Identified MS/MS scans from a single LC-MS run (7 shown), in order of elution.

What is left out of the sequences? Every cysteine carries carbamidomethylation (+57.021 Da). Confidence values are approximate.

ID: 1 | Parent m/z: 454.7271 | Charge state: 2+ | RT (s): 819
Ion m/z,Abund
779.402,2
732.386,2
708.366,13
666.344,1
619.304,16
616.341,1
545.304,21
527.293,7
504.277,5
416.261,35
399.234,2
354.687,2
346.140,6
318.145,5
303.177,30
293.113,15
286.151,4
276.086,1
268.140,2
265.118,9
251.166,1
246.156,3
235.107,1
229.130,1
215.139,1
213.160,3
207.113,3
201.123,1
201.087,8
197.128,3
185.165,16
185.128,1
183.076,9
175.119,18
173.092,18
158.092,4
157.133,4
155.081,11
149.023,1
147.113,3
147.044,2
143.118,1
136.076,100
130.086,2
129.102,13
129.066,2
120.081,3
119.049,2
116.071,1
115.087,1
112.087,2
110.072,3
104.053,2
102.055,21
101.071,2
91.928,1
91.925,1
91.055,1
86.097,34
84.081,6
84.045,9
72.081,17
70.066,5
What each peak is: 175.119 y1; 246.156 y2; 303.177 y3; 416.261 y4; 545.304 y5; 708.366 y6; 354.687 y6++; 779.402 y7; 201.087 b2; 158.092 y1-NH3; 229.130 y2-NH3; 286.151 y3-NH3; 399.234 y4-NH3; 527.293 y5-H2O; 183.076 b2-H2O; 346.140 b3-H2O; 102.055 a1; 173.092 a2; 101.071 int(GA-CO); 129.066 int(GA); 207.113 int(AY-CO); 235.107 int(AY); 265.118 int(YE-CO); 293.113 int(YE); 84.045 imm. E-H2O; 86.097 imm. L/I; 112.087 imm. R-NH3; 136.076 imm. Y
Suggested sequence: EAYELGAR
Estimated confidence: 99%
Bonds covered: 7 of 7 | Source protein: NADPH-dependent FMN reductase (Cthe_1522, A3DFM1) | Position in protein: 203-210 | Protein's organism: Acetivibrio thermocellus

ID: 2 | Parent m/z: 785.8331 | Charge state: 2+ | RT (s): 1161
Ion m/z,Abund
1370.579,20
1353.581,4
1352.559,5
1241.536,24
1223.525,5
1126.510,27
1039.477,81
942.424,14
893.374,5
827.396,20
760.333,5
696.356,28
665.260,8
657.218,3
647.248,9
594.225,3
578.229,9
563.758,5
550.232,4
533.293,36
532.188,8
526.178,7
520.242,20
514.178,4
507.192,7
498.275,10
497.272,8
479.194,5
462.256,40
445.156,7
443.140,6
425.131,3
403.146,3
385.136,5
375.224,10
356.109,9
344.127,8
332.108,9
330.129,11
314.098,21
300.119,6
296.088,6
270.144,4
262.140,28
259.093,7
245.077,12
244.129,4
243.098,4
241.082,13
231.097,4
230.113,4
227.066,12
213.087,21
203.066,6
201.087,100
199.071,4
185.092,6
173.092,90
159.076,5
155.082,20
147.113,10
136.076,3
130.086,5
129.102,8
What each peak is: 147.113 y1; 262.140 y2; 375.224 y3; 462.256 y4; 533.293 y5; 696.356 y6; 827.396 y7; 942.424 y8; 1039.477 y9; 520.242 y9++; 1126.510 y10; 563.758 y10++; 1241.536 y11; 1370.579 y12; 201.087 b2; 330.129 b3; 445.156 b4; 532.188 b5; 129.102 y1-H2O; 130.086 y1-NH3; 244.129 y2-H2O; 1223.525 y11-H2O; 1352.559 y12-H2O; 514.178 b5-H2O; 173.092 a2; 159.076 int(AS); 185.092 int(SP); 203.066 int(DS); 213.087 int(PD); 227.066 int(ED-H2O); 231.097 int(EE-CO); 241.082 int(EE-H2O); 245.077 int(ED); 259.093 int(EE); 300.119 int(DSP); 314.098 int(EDS-H2O); 332.108 int(EDS); 344.127 int(PDM); 507.192 int(PDMY); 578.229 int(PDMYA); 665.260 int(PDMYAS); 136.076 imm. Y
Suggested sequence: AEEDSPDMYASIDK
Estimated confidence: 99%
Bonds covered: 12 of 13 | Source protein: Ribosome hibernation promoting factor (hpf, A3DJE4) | Position in protein: 63-76 | Protein's organism: Acetivibrio thermocellus

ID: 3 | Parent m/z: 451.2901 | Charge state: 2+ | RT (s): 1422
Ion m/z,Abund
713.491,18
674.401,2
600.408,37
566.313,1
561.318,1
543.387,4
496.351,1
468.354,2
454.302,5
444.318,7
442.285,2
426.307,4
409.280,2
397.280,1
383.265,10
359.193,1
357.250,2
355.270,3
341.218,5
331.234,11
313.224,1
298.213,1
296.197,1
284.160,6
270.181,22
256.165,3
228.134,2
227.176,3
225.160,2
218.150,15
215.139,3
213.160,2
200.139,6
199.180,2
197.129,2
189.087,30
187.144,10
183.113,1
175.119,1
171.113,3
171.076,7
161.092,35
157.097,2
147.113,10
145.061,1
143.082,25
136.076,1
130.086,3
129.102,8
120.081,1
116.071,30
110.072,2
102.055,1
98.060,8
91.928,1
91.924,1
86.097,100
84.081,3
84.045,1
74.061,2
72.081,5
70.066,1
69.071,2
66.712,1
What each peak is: 147.113 y1; 218.150 y2; 331.234 y3; 444.318 y4; 543.387 y5; 600.408 y6; 713.491 y7; 357.250 y7++; 189.087 b2; 359.193 b4; 129.102 y1-H2O; 130.086 y1-NH3; 200.139 y2-H2O; 313.224 y3-H2O; 426.307 y4-H2O; 171.076 b2-H2O; 284.160 b3-H2O; 161.092 a2; 442.285 parent-H2O++; 157.097 int(GV); 171.113 int(IG); 187.144 int(TI-CO); 197.129 int(TI-H2O); 199.180 int(LL-CO); 213.160 int(VL); 215.139 int(TI); 227.176 int(LL); 270.181 int(IGV); 298.213 int(LLA); 383.265 int(IGVL); 397.280 int(VLLA); 72.081 imm. V; 74.061 imm. T; 84.081 imm. K-NH3; 86.097 imm. L/I
Suggested sequence: STIGVLLAK
Estimated confidence: 99%
Bonds covered: 7 of 8 | Source protein: Shikimate kinase (aroK, A3DI60) | Position in protein: 17-25 | Protein's organism: Acetivibrio thermocellus

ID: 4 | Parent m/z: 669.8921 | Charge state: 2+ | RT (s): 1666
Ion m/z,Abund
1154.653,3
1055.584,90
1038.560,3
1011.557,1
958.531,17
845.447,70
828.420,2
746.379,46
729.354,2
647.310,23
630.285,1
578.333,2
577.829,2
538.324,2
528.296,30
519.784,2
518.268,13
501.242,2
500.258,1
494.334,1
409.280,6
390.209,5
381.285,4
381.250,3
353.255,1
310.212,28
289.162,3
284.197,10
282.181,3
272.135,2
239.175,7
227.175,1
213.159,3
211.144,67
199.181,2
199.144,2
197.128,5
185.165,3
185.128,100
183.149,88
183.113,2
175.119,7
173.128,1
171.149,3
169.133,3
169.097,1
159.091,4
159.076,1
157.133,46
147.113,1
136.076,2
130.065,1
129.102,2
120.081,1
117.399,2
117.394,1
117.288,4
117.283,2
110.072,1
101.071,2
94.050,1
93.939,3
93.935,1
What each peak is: 175.119 y1; 289.162 y2; 390.209 y3; 518.268 y4; 647.310 y5; 746.379 y6; 845.447 y7; 958.531 y8; 1055.584 y9; 528.296 y9++; 1154.653 y10; 577.829 y10++; 185.128 b2; 284.197 b3; 381.250 b4; 494.334 b5; 272.135 y2-NH3; 500.258 y4-H2O; 501.242 y4-NH3; 630.285 y5-NH3; 729.354 y6-NH3; 828.420 y7-NH3; 1038.560 y9-NH3; 519.784 y9-NH3++; 157.133 a2; 353.255 a4; 169.133 int(VP-CO); 171.149 int(VV-CO); 183.149 int(PI-CO); 185.165 int(LV-CO); 197.128 int(VP); 199.144 int(VV); 211.144 int(PI); 213.159 int(LV); 310.212 int(LVP); 409.280 int(VPIV); 538.324 int(PIVVE); 101.071 imm. Q; 578.333 y10++ isotope
Suggested sequence: ALVPIVVEQTNR
Estimated confidence: 99%
Bonds covered: 10 of 11 | Source protein: ATP-dependent Clp protease proteolytic subunit (clpP, A0A1H2VA08) | Position in protein: 2-13 | Protein's organism: Tepidimicrobium xylanilyticum

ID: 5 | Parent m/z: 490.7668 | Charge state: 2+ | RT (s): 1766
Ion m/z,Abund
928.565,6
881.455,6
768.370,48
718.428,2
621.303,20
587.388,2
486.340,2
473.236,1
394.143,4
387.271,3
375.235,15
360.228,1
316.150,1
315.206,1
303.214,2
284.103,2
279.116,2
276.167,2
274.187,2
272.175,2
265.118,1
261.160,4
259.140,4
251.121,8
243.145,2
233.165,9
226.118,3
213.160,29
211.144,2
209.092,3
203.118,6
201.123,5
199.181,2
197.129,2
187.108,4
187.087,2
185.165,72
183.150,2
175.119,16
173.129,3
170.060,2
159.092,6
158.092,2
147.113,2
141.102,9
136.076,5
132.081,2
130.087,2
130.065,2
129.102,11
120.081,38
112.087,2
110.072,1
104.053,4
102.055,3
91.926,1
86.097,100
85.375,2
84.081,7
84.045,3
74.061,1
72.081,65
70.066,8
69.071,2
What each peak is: 175.119 y1; 276.167 y2; 375.235 y3; 621.303 y5; 768.370 y6; 881.455 y7; 213.160 b2; 360.228 b3; 158.092 y1-NH3; 259.140 y2-NH3; 473.236 y4-NH3; 185.165 a2; 173.129 int(VT-CO); 201.123 int(VT); 233.165 int(LF-CO); 251.121 int(FM-CO); 261.160 int(LF); 279.116 int(FM); 316.150 int(DVT); 394.143 int(FMD); 72.081 imm. V; 74.061 imm. T; 86.097 imm. L/I; 104.053 imm. M; 112.087 imm. R-NH3; 120.081 imm. F
Suggested sequence: VLFMDVTR
Estimated confidence: 99%
Bonds covered: 6 of 7 | Source protein: RNA 2',3'-cyclic phosphodiesterase (COPRO5265_0820, B5Y8R2) | Position in protein: 84-91 | Protein's organism: Coprothermobacter proteolyticus

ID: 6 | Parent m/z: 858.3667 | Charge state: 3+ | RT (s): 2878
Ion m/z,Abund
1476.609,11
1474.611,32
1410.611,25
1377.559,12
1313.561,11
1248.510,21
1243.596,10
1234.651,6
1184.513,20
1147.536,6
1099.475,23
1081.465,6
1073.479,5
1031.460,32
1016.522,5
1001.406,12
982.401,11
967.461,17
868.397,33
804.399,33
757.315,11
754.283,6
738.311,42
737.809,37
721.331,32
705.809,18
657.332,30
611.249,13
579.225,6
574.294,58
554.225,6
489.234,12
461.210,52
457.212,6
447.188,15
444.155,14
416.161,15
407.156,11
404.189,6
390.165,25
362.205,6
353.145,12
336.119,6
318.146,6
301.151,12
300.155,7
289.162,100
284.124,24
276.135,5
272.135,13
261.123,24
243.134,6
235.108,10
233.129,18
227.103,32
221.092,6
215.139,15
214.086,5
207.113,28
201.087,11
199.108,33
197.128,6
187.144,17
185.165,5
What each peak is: 289.162 y2; 404.189 y3; 461.210 y4; 574.294 y5; 721.331 y6; 868.397 y7; 1031.460 y8; 1248.510 y10; 1377.559 y11; 1474.611 y12; 737.809 y12++; 235.108 b2; 407.156 b4; 554.225 b5; 611.249 b6; 1099.475 b10; 272.135 y2-NH3; 657.332 y6-CH4SO; 804.399 y7-CH4SO; 967.461 y8-CH4SO; 1184.513 y10-CH4SO; 1313.561 y11-CH4SO; 1410.611 y12-CH4SO; 705.809 y12-CH4SO++; 982.401 b9-H2O; 1081.465 b10-H2O; 207.113 a2; 197.128 int(VP); 199.108 int(PE-CO); 221.092 int(YG); 227.103 int(PE); 233.129 int(PY-CO); 261.123 int(PY); 284.124 int(PEG); 318.146 int(GPY); 336.119 int(YGD); 390.165 int(PYE); 444.155 int(PEGC); 447.188 int(GPYE); 489.234 int(PYEV); 754.283 int(PEGCYF); 738.311 y12++ isotope
Suggested sequence: AYGDFGPYEVPEGCYFM[Oxidation]LGDNR
Estimated confidence: 99%
Bonds covered: 14 of 21 | Source protein: Signal peptidase I (Cthe_0350, A3DCA9) | Position in protein: 137-158 | Protein's organism: Acetivibrio thermocellus

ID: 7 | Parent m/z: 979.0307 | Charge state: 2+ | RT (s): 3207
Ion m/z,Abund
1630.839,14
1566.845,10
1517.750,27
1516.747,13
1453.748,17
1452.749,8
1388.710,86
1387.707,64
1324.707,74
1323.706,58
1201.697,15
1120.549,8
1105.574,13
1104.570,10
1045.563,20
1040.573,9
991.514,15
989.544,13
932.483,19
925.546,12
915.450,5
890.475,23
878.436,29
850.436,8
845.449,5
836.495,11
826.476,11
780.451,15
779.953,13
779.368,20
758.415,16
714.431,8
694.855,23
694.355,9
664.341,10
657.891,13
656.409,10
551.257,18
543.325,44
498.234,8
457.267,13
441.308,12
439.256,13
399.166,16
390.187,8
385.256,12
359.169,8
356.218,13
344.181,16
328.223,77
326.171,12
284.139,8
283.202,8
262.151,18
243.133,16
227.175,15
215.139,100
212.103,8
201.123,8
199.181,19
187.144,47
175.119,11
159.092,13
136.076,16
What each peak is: 175.119 y1; 262.151 y2; 543.325 y5; 656.409 y6; 890.475 y8; 989.544 y9; 1104.570 y10; 1387.707 y12; 694.355 y12++; 1516.747 y13; 215.139 b2; 328.223 b3; 441.308 b4; 826.476 y8-CH4SO; 925.546 y9-CH4SO; 1040.573 y10-CH4SO; 1323.706 y12-CH4SO; 1452.749 y13-CH4SO; 187.144 a2; 356.218 int(IIE); 399.166 int(PWD); 498.234 int(PWDV); 159.092 imm. W; 1105.574 y10 isotope; 1324.707 y12-CH4SO isotope; 1388.710 y12 isotope
Suggested sequence: TLIIEPWDVSM[Oxidation]IPAISR
Estimated confidence: 99%
Bonds covered: 11 of 16 | Source protein: Ribosome-recycling factor (frr, B5Y8J2) | Position in protein: 65-81 | Protein's organism: Coprothermobacter proteolyticus

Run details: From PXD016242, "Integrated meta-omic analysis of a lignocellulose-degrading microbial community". Experimental condition: organism: SEM1b microbial consortium (Ruminiclostridium thermocellum, Coprothermobacter proteolyticus, Methanothermobacter thermautotrophicus and others); material: cells from culture; medium: spruce cellulose medium; time: 13 h. Proteins were proteolysed with trypsin. Tandem mass spectra were obtained on Q Exactive by means of HCD fragmentation.